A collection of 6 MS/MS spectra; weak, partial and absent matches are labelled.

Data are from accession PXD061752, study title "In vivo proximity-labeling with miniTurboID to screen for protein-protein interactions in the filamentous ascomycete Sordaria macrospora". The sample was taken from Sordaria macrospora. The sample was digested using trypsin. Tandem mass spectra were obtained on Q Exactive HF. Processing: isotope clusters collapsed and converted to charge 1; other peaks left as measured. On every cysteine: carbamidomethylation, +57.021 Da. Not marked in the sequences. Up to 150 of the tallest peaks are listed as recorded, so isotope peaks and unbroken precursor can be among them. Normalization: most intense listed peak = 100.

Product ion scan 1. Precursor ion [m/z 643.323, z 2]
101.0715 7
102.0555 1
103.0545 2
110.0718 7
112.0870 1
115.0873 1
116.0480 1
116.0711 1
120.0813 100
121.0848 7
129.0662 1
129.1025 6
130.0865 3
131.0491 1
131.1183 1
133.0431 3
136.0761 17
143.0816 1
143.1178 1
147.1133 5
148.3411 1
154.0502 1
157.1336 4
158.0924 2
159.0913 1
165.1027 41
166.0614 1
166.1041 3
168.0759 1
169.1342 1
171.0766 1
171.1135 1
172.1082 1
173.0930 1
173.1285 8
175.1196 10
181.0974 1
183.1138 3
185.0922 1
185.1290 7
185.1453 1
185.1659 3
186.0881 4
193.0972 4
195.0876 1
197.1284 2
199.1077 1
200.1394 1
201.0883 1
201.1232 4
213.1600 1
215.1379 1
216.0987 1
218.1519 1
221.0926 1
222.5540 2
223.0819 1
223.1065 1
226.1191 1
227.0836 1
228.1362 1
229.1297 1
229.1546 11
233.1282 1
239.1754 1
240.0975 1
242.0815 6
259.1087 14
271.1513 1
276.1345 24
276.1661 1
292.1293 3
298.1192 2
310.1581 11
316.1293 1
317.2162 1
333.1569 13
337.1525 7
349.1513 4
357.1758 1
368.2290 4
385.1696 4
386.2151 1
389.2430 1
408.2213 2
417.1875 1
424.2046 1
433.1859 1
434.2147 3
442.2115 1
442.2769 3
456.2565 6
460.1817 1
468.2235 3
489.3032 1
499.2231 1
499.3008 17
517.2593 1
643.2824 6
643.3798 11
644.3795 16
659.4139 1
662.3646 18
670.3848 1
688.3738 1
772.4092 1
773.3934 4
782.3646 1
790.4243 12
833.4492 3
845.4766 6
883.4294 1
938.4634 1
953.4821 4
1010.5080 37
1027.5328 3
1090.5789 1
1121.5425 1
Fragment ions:
a1 101.0715
Imm-E 102.0555
Imm-R-NH3 112.0870
Imm-F 120.0813
Imm-F 13C 121.0848
y1-NH3 158.0924
y1 175.1196
b2-NH3 259.1087
b2 276.1345
b3-NH3 316.1293
b3 333.1569
y8 953.4821
y9 1010.5080
Sequence: QFGGGKEFLM(+15.99)R, 0.80
Measured neutral mass: 1284.631 Da

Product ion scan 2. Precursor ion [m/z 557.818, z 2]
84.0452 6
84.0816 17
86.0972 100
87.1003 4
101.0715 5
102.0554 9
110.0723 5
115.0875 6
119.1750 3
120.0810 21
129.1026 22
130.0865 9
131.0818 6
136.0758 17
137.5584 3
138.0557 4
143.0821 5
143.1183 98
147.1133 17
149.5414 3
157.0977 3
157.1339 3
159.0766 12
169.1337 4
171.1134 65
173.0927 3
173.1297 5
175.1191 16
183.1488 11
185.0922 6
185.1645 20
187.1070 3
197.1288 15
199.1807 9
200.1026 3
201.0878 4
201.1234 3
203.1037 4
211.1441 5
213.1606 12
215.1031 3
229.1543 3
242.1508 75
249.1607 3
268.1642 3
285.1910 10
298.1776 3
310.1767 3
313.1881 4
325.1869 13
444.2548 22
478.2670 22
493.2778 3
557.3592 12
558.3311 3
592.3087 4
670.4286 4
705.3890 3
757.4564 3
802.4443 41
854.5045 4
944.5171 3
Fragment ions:
Imm-K-NH3 84.0816
Imm-L/I 86.0972
Imm-L/I 13C 87.1003
internal-AA-CO 115.0875
y1-H2O 129.1026
y1-NH3 130.0865
Imm-Y 136.0758
internal-AA 143.0821
a2 143.1183
y1 147.1133
b2 171.1134
internal-PL-CO 183.1488
internal-PL 211.1441
b3 242.1508
a4 285.1910
y2 310.1767
b4 313.1881
internal-PLN 325.1869
y4 478.2670
internal-PLNPA 493.2778
y5 592.3087
y6 705.3890
y7 802.4443
y9 944.5171
Sequence: GIAAPLNPAYK, 0.99
Modified residues: none
Bonds covered: 8 of 10
Species: Sordaria macrospora
Measured neutral mass: 1113.621 Da

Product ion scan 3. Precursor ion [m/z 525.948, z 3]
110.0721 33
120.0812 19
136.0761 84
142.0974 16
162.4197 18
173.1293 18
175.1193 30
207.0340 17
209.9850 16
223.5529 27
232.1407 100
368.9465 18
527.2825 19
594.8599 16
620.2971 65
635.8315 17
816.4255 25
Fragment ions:
Imm-H 110.0721
Imm-F 120.0812
y1 175.1193
y2 232.1407
y6 620.2971
y8 816.4255
Sequence: FIHAPPPPVATTDGR, 0.90
Modified residues: none
Bonds covered: 4 of 14
Species: Sordaria macrospora
Measured neutral mass: 1574.822 Da

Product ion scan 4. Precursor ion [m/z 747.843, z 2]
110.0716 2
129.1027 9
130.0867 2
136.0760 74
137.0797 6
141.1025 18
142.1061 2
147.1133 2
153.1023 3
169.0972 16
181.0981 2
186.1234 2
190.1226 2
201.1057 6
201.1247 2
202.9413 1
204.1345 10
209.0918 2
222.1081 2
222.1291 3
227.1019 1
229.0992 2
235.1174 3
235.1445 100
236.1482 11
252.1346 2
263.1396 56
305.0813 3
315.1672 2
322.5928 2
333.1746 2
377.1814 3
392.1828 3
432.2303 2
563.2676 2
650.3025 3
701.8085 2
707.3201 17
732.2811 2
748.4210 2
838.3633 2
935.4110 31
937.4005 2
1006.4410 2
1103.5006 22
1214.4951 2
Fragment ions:
y1-H2O 129.1027
y1-NH3 130.0867
Imm-Y 136.0760
Imm-Y 13C 137.0797
internal-PA-CO 141.1025
internal-PA-CO 13C 142.1061
y1 147.1133
internal-PA 169.0972
y2-H2O 186.1234
internal-PM-CO 201.1057
y2 204.1345
internal-EP-H2O 209.0918
internal-EP 227.1019
internal-PM 229.0992
a2 235.1445
a2 13C 236.1482
b2 263.1396
y3-H2O 315.1672
y3 333.1746
b3 392.1828
y5 563.2676
y6 650.3025
y7 707.3201
y8 838.3633
y9 935.4110
y10 1006.4410
y11 1103.5006
Sequence: YVEPAPMGSTEEGK, 0.99
Modified residues: none
Bonds covered: 11 of 13
Species: Sordaria macrospora
Measured neutral mass: 1493.671 Da

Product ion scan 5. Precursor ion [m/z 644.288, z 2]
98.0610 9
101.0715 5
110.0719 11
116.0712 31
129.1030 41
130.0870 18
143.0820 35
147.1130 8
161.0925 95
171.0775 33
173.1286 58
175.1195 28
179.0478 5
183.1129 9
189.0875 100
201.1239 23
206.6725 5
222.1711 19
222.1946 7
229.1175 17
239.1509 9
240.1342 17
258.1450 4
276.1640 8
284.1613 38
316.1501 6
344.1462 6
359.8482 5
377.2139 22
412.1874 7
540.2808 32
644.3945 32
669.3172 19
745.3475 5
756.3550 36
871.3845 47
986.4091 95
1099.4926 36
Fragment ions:
a2 161.0925
b2-H2O 171.0775
internal-SL-CO 173.1286
y1 175.1195
internal-SL-H2O 183.1129
b2 189.0875
internal-SL 201.1239
internal-LD 229.1175
y2 276.1640
b3-H2O 284.1613
internal-SLD 316.1501
internal-LDD 344.1462
y3 377.2139
y4 540.2808
y5 669.3172
y6 756.3550
y7 871.3845
y8 986.4091
y9 1099.4926
Sequence: TSLDDSEYTTR, 0.99
Modified residues: none
Bonds covered: 9 of 10
Species: Sordaria macrospora
Measured neutral mass: 1286.561 Da

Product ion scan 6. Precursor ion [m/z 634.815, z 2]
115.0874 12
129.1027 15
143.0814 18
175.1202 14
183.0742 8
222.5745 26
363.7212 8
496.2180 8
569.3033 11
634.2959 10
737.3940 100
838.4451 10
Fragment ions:
a2 115.0874
b2 143.0814
y1 175.1202
y5 569.3033
y7 737.3940
y8 838.4451
Sequence: AASGGSTPAPAPER, 0.90
Modified residues: none
Bonds covered: 5 of 13
Species: Sordaria macrospora
Measured neutral mass: 1267.615 Da